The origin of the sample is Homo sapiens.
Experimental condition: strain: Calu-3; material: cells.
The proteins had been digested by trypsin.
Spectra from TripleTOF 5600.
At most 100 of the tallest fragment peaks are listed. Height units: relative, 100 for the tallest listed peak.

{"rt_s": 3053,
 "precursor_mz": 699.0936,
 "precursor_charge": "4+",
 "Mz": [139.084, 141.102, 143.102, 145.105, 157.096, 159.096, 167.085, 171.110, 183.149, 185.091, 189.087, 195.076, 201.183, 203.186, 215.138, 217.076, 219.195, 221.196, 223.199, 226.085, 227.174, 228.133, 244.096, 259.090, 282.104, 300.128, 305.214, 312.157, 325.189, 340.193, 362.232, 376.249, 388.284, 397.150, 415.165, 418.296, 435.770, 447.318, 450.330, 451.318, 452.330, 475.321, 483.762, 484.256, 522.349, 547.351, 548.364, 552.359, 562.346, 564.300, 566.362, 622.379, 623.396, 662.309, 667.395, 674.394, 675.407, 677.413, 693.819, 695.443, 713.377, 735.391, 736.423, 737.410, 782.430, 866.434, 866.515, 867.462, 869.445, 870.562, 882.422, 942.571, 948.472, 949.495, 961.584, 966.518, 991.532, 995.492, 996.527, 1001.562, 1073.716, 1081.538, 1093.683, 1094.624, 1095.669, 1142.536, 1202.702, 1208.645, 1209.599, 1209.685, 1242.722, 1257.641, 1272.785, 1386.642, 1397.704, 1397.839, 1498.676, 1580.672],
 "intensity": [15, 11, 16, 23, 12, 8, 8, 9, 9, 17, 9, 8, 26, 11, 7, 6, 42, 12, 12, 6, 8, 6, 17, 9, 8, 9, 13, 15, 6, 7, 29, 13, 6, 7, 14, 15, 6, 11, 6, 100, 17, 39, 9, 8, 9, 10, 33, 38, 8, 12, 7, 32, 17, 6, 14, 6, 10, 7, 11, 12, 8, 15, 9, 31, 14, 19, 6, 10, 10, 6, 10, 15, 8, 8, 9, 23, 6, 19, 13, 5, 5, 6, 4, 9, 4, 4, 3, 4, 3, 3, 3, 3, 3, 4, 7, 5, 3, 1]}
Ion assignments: y(1) = 451.318 | y(2) = 552.359 | y(3) = 667.395 | y(4) = 782.430 | y(5) = 869.445 | y(6) = 966.518 | y(6)²⁺ = 483.762 | y(7) = 1081.538 | b(1) = 362.232 | b(2) = 475.321 | b(3) = 622.379 | b(4) = 737.410 | b(6) = 995.492 | b(7) = 1142.536 | b(10) = 1498.676 | y(3)-H2O²⁺ = 325.189 | y(6)-NH3 = 949.495 | a(2) = 447.318 | cleaved tag = 305.214
Candidate sequences:
1. (+304.21)-GLFDEEM(+15.99)NEILTDPSDDTK(+304.21) (99%)
Mods: an iTRAQ 8-plex tag on the N-terminus, oxidation on M7 and an iTRAQ 8-plex tag on K19
Elemental formula: C105[13C]14H189N27[15N]2O45S
Theoretical neutral mass: 2792.3523 Da
Mass error: -2.5 ppm
Bond coverage: 14 of 18
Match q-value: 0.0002